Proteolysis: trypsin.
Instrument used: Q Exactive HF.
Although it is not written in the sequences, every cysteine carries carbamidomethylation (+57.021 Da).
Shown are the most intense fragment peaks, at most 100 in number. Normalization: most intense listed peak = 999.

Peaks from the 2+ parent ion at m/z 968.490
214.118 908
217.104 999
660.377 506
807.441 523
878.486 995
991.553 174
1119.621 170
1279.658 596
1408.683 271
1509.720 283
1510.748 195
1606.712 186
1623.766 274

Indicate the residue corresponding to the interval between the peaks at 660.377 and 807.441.
Between the peaks lies a gap of 147.064, matching phenylalanine (F), for which the residue mass is 147.068.

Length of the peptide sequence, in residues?
It has 17 residues.

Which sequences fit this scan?
VNVNTECQIAFANATRK (99%)

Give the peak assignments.
y8+ at 878.486 | b2+ at 214.118 | y11+ at 1279.658 | y7+ at 807.441 | y6+ at 660.377 | y13+ at 1509.720 | y14+ at 1623.766 | y12+ at 1408.683 | y9+ at 991.553 | y10+ at 1119.621

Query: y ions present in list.
y6, y7, y8, y9, y10, y11, y12, y13 and y14.